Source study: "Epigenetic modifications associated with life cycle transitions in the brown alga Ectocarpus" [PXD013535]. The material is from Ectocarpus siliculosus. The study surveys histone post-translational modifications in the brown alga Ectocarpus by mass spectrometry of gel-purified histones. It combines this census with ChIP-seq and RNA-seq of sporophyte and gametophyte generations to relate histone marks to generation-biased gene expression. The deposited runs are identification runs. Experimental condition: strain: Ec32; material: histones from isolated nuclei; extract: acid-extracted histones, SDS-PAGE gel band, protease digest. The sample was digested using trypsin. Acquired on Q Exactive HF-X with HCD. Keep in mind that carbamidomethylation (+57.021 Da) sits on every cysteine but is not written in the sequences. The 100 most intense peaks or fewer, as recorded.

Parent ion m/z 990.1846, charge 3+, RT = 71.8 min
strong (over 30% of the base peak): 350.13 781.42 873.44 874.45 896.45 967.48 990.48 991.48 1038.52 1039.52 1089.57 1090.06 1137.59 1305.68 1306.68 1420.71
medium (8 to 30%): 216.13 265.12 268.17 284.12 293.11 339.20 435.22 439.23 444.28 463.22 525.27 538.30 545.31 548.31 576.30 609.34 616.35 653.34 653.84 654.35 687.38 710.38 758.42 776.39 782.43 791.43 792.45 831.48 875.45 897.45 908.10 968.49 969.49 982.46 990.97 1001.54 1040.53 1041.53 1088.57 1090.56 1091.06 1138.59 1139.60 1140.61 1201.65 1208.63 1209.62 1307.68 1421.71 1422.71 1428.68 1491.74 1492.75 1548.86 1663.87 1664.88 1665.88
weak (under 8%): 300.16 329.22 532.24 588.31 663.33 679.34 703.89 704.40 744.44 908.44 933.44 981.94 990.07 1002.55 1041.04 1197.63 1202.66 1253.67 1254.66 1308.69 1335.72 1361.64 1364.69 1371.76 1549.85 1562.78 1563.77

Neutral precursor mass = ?
Applying (m/z − 1.00728) × 3 yields 2967.532 Da.

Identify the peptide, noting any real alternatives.
#1 YEGLLSKPPPGPVAAADPAVAADATAVTYR - 99%

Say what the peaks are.
SK internal: 216.13
a2+: 265.12
PVA internal: 268.17
ADP internal: 284.12
b2+: 293.11
EGL internal: 300.16
LSK internal: 329.22
PVAA internal: 339.20
b3+: 350.13
a4+: 435.22
y3+: 439.23
b4+: 463.22
PVAAAD internal: 525.27
y4+: 538.30
PPPGPV internal: 545.31
a5+: 548.31
b5+: 576.30
y5+: 609.34
y13++: 653.34
y13++ isotope: 653.84
b6+: 663.33
b14++: 703.89
y6+: 710.38
y7+: 781.42
y7+ isotope: 782.43
b7+: 791.43
y8+: 896.45
y8+ isotope: 897.45
y9+: 967.48
y9+ isotope: 968.49
y9+ 2nd isotope: 969.49
b21++: 1001.54
y10+: 1038.52
y10+ isotope: 1039.52
y10+ 2nd isotope: 1040.53
y10+ 3rd isotope: 1041.53
y23++: 1089.57
y23++ isotope: 1090.06
y23++ 2nd isotope: 1090.56
y23++ 3rd isotope: 1091.06
y11+: 1137.59
y11+ isotope: 1138.59
y11+ 2nd isotope: 1139.60
y12+: 1208.63
y12+ isotope: 1209.62
y26++: 1253.67
y13+: 1305.68
y13+ isotope: 1306.68
y13+ 2nd isotope: 1307.68
y13+ 3rd isotope: 1308.69
b13+: 1335.72
y14+: 1420.71
y14+ isotope: 1421.71
y14+ 2nd isotope: 1422.71
y15+: 1491.74
y15+ isotope: 1492.75
b16+: 1548.86
b16+ isotope: 1549.85
y16+: 1562.78
y16+ isotope: 1563.77
b17+: 1663.87
b17+ isotope: 1664.88
b17+ 2nd isotope: 1665.88

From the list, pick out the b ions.
b2, b3, b4, b5, b6, b7, b13, b14, b16, b17 and b21.

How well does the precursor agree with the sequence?
Taking 990.1853 as the calculated m/z, the error equals -0.7 ppm.

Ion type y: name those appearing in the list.
y3, y4, y5, y6, y7, y8, y9, y10, y11, y12, y13, y14, y15, y16, y23 and y26.

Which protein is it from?
C-CAP/cofactor C-like domain-containing protein (Esi_0056_0091, D8LQ02), residues 162 to 191.